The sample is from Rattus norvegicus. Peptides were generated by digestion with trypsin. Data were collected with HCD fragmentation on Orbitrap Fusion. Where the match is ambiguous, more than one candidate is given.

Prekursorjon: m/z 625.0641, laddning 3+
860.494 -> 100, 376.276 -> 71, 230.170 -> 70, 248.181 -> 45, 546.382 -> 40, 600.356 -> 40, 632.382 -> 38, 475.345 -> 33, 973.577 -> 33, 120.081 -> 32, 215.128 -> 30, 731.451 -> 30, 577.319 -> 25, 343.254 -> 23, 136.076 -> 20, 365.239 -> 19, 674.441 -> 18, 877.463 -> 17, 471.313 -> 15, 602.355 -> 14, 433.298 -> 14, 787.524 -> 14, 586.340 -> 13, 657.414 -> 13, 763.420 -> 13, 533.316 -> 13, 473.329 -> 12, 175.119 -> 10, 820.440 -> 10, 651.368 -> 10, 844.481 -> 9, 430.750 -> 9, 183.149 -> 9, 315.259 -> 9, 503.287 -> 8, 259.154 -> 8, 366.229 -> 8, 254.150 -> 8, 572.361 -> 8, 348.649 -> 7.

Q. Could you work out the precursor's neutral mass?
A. A neutral mass of 1872.170 Da follows from (m/z − 1.00728) × 3.

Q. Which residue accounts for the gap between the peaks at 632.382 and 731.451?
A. They sit 99.069 apart, and that matches valine (V) (residue mass 99.068).

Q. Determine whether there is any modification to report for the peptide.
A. Yes - a TMT 6/10/11-plex tag on the N-terminus and a TMT 6/10/11-plex tag on K13.

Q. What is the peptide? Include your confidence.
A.
- (tmt)-TTTVVEIILQAVK(tmt) | 99%

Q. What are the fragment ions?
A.
230.170 cleaved tag
376.276 y1
475.345 y2
533.316 b3
546.382 y3
632.382 b4
657.414 y4-NH3
674.441 y4
731.451 b5
787.524 y5
860.494 b6
973.577 b7

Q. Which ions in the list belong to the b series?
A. b3, b4, b5, b6 and b7.

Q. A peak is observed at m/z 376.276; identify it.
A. m/z 376.276: y1, the last residue (K), charge 1+.

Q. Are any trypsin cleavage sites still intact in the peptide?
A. There are none.

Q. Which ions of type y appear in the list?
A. y1, y2, y3, y4 and y5.